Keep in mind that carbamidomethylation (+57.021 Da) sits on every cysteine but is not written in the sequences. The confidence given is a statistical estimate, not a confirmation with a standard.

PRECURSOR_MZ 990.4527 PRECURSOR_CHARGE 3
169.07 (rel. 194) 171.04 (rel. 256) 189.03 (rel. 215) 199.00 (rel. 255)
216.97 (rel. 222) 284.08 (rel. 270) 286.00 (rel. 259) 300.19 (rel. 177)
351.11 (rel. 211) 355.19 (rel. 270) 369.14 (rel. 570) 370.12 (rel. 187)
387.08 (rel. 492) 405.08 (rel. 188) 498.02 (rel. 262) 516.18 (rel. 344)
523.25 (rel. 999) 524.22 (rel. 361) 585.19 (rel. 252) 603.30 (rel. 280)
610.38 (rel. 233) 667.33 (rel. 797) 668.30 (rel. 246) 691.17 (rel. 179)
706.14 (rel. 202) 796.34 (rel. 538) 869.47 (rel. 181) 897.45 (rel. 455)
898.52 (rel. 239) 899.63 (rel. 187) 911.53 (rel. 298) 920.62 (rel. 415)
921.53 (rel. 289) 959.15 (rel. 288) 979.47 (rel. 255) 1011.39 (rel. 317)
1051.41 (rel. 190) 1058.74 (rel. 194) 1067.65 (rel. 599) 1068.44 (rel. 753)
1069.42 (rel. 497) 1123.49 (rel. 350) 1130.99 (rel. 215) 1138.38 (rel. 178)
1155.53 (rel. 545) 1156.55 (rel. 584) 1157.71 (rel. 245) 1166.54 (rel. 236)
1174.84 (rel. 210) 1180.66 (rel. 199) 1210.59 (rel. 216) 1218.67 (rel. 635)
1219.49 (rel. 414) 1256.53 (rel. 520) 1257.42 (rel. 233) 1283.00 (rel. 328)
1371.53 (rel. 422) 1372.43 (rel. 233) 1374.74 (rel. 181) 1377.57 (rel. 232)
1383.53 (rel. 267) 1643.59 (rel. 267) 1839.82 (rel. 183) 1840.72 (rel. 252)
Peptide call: ESSTESSQSAK[Label:13C(6)15N(2)]PVSGQDTSGNTEGSPAAEK[Label:13C(6)15N(2)]
ID confidence: very strong
Modifications: a heavy SILAC label on K11 and a heavy SILAC label on K30 | Formula: C104[13C]12H189N31[15N]4O55 | Theoretical neutral mass: 2968.3352 Da | Precursor mass error: +0.4 ppm | Matched intensity: 70% | Source protein: Chloride channel CLIC-like protein 1 (CLCC1, Q96S66) | Residues: 485-514 | Organism: Homo sapiens | Precursor neutral mass: 2968.336 Da
Annotation: y5 523.25, y7 667.33, y11 1068.44, y25^2 1218.67, y22^2 1067.65, y12 1155.53, y8 796.34, y13 1256.53, y11 13C 1069.42, b4-H2O 387.08, y9 897.45, y14 1371.53, y19^2 920.62, y5 13C 524.22, b5-H2O 516.18, y26^2 1283.00, y10 1011.39, y19-H2O^2 911.53, y2 284.08, y3 355.19, y17 1643.59, b3-H2O 286.00, b2-H2O 199.00, y20-H2O^2 979.47, y19 13C 1840.72, y7 13C 668.30, y9 13C 898.52, y24-NH3^2 or y24-H2O^2 1166.54, y6 610.38, y14 13C 1372.43, y13 13C 1257.42, y28^2 1377.57, b2 216.97, a2 189.03, y24^2 1174.84, b24^2 1180.66, y11-NH3 1051.41, b4 405.08, y19 1839.82, b7-NH3 691.17, y12-NH3 1138.38

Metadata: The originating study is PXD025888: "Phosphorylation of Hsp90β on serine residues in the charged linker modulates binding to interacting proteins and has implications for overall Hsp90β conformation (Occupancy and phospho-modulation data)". Sampled organism(s): Homo sapiens. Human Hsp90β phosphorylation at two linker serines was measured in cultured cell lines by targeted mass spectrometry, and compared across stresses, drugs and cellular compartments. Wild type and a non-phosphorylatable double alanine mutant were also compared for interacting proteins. Note that the instrument was Orbitrap Fusion. Fragment masses are of low resolution, good to about 0.5 m/z.